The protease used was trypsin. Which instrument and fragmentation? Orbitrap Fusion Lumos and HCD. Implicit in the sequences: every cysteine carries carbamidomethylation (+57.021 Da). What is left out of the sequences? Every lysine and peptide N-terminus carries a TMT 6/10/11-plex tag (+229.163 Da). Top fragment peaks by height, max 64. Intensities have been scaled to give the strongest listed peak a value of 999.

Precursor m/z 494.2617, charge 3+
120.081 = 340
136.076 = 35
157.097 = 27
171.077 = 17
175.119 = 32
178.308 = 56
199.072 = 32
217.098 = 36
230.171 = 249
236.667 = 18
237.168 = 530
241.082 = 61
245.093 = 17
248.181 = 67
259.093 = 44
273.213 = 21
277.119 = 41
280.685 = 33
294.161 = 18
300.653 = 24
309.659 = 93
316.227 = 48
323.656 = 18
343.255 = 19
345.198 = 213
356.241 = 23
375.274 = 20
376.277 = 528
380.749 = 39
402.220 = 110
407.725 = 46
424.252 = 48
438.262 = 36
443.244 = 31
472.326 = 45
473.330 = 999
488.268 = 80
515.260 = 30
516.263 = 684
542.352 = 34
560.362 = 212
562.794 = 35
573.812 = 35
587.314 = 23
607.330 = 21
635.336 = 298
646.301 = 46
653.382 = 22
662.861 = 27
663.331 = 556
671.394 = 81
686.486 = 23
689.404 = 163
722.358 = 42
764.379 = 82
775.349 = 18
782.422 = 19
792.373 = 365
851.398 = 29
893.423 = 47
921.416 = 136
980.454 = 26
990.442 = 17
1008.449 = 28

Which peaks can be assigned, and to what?
* 120.081 = F immonium
* 230.171 = whole tag
* 237.168 = y2^2
* 241.082 = internal EE-H2O
* 259.093 = internal EE
* 277.119 = internal FE
* 280.685 = y3^2
* 345.198 = b1
* 376.277 = y1
* 402.220 = b2
* 473.330 = y2
* 488.268 = a3
* 516.263 = b3
* 542.352 = y3-H2O
* 560.362 = y3
* 635.336 = a4
* 646.301 = b4-NH3
* 663.331 = b4
* 671.394 = y4-H2O
* 689.404 = y4
* 764.379 = a5
* 775.349 = b5-NH3
* 792.373 = b5
* 893.423 = a6
* 921.416 = b6
* 980.454 = a7
* 990.442 = b7-H2O
* 1008.449 = b7

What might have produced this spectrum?
* N[+0.9840]GNFEESPK | very high

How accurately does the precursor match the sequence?
Error +1.5 ppm vs. calculated m/z 494.2610.